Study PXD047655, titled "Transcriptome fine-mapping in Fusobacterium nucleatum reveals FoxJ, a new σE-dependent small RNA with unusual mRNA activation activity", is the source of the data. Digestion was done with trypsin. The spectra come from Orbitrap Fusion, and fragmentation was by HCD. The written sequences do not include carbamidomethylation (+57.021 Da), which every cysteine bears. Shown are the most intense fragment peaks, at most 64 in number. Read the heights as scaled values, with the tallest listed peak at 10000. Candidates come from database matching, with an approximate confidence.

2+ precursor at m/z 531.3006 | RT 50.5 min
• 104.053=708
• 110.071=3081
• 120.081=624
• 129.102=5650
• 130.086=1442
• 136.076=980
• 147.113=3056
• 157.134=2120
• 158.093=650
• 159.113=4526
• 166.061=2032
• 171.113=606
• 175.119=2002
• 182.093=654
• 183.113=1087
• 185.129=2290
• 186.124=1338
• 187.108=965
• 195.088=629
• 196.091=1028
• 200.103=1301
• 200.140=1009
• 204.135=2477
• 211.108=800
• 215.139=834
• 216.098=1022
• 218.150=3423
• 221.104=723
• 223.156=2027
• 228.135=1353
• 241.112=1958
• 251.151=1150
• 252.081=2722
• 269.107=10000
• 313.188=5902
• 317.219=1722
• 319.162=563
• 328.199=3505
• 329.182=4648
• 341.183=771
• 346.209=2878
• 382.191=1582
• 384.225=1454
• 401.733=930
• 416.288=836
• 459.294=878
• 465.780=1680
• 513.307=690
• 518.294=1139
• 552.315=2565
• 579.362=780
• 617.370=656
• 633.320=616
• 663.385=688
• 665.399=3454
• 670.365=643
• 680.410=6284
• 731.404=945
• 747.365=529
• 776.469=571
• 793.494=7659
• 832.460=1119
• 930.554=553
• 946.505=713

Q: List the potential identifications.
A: MHITLYRK
Estimated confidence: 0.99

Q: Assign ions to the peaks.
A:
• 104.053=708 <Imm-M>
• 110.071=3081 <Imm-H>
• 120.081=624 <none>
• 129.102=5650 <y1-H2O+>
• 130.086=1442 <y1-NH3+>
• 136.076=980 <Imm-Y>
• 147.113=3056 <y1+>
• 157.134=2120 <none>
• 158.093=650 <none>
• 159.113=4526 <none>
• 166.061=2032 <none>
• 171.113=606 <none>
• 175.119=2002 <none>
• 182.093=654 <none>
• 183.113=1087 <none>
• 185.129=2290 <none>
• 186.124=1338 <none>
• 187.108=965 <none>
• 195.088=629 <none>
• 196.091=1028 <none>
• 200.103=1301 <none>
• 200.140=1009 <none>
• 204.135=2477 <none>
• 211.108=800 <none>
• 215.139=834 <none>
• 216.098=1022 <none>
• 218.150=3423 <none>
• 221.104=723 <none>
• 223.156=2027 <none>
• 228.135=1353 <none>
• 241.112=1958 <a2+>
• 251.151=1150 <none>
• 252.081=2722 <none>
• 269.107=10000 <b2+>
• 313.188=5902 <none>
• 317.219=1722 <none>
• 319.162=563 <none>
• 328.199=3505 <none>
• 329.182=4648 <none>
• 341.183=771 <none>
• 346.209=2878 <none>
• 382.191=1582 <b3+>
• 384.225=1454 <none>
• 401.733=930 <none>
• 416.288=836 <none>
• 459.294=878 <none>
• 465.780=1680 <y7++>
• 513.307=690 <none>
• 518.294=1139 <none>
• 552.315=2565 <none>
• 579.362=780 <y4+>
• 617.370=656 <none>
• 633.320=616 <none>
• 663.385=688 <y5-NH3+>
• 665.399=3454 <none>
• 670.365=643 <none>
• 680.410=6284 <y5+>
• 731.404=945 <none>
• 747.365=529 <none>
• 776.469=571 <y6-NH3+>
• 793.494=7659 <y6+>
• 832.460=1119 <none>
• 930.554=553 <y7+>
• 946.505=713 <none>

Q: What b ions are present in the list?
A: b2 and b3.

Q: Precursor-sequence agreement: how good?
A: Error in ppm: +1.4 (calculated m/z 531.2999).

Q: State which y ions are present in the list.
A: y1, y4, y5, y6 and y7.